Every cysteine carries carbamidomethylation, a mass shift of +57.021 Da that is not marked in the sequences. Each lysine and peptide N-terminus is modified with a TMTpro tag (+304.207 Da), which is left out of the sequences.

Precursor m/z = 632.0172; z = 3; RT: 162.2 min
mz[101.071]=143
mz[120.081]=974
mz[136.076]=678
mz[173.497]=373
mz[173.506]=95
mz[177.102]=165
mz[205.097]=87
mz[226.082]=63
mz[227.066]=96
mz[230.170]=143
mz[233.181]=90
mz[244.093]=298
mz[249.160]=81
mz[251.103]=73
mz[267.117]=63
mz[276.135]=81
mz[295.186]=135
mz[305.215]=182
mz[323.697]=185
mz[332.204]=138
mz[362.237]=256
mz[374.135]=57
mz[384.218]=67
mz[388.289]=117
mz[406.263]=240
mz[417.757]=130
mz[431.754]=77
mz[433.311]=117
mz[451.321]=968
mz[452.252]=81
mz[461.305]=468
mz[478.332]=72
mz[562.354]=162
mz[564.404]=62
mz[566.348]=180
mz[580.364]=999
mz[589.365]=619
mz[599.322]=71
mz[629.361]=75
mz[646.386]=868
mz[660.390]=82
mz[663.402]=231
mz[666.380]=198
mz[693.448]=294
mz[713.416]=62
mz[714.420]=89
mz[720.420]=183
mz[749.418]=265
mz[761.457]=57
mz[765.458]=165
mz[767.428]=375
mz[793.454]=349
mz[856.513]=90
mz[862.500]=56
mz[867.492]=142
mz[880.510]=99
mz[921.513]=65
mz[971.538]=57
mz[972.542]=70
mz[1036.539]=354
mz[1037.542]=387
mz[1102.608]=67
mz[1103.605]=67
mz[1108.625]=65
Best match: TPYTIM[+15.9949]FGPDK
Chance of being right: 99%
Chemical formula: C75[13C]14H138N14[15N]4O24S
Bond coverage: 9 of 10
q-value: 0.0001
Source protein: Calnexin (Canx, P35564)
Organism: Mus musculus
Neutral mass: 1893.030 Da
Order taken from the database: P2-Y3
Annotated peaks: 451.32 [y1] | 566.35 [y2] | 663.40 [y3] | 332.20 [y3 2+] | 720.42 [y4] | 867.49 [y5] | 406.26 [b1] | 666.38 [b3] | 767.43 [b4] | 880.51 [b5] | 433.31 [y1-H2O] | 749.42 [b4-H2O] | 862.50 [b5-H2O] | 177.10 [internal FG-CO] | 205.10 [internal FG] | 120.08 [imm F] | 136.08 [imm Y] | 305.22 [intact tag]
Looks chimeric with: GVQGFQDYIEK (3+), giving 461.31 [b2] | 580.36 [y2] | 589.37 [b3] | 646.39 [b4] | 693.45 [y3] | 793.45 [b5] | 856.51 [y4] | 921.51 [b6] | 971.54 [y5] | 1036.54 [b7]

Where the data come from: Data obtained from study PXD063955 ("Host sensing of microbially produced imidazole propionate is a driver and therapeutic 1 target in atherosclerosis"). The sample originates from Mus musculus. Proteins were digested with trypsin. MS instrument: Orbitrap Fusion | fragmentation: HCD.